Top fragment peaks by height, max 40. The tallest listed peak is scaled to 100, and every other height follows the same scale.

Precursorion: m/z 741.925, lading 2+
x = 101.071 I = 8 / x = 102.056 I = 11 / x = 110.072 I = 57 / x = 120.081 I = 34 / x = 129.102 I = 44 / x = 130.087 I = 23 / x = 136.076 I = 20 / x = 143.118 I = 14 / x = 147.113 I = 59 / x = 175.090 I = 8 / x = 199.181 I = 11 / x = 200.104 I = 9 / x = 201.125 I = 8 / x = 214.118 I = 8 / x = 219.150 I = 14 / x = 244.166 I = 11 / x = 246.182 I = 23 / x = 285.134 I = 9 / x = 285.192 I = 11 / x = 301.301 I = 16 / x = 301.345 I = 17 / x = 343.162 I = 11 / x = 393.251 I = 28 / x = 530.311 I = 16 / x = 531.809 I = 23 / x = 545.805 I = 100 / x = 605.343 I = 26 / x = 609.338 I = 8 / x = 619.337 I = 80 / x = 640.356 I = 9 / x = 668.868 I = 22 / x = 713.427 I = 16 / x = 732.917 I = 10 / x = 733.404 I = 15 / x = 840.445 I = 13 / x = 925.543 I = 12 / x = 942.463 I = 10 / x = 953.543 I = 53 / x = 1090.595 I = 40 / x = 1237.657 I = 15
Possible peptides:
- VNEVERLIHFVK | 0.99
Modified residues: none
Calculated mass: 1481.8354 Da
Bonds covered: 7 of 11
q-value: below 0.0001
From protein: Amine oxidase [flavin-containing] B (Maob, Q8BW75)
Species: Mus musculus
Neutral mass: 1481.835 Da
Residues whose order the peaks leave open: V1-N2, V4-L7
Ion assignments: 545.805 b9++, 619.337 b10++, 147.113 y1, 110.072 H immonium, 953.543 b8, 129.102 y1-H2O, 1090.595 b9, 120.081 F immonium, 393.251 y3, 246.182 y2, 130.087 y1-NH3, 668.868 b11++, 530.311 y4, 1237.657 b10, 733.404 parent-NH3++, 840.445 b7, 925.543 a8, 102.056 E immonium, 343.162 b3, 732.917 parent-H2O++, 285.134 int. HF, 214.118 b2

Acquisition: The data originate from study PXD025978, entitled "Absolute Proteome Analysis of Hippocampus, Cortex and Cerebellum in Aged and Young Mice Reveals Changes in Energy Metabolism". This one is from Mus musculus. Brain regions lysed in SDS; MED FASP digestion with LysC then trypsin without cysteine alkylation; LC-MS/MS on Q Exactive HF; MaxQuant analysis with total protein approach quantification. Experimental condition: strain: C57BL/10J; extract: SDS lysate, MED FASP LysC and trypsin digest. Protein cleavage by trypsin. Recorded with HCD fragmentation (instrument: Q Exactive HF).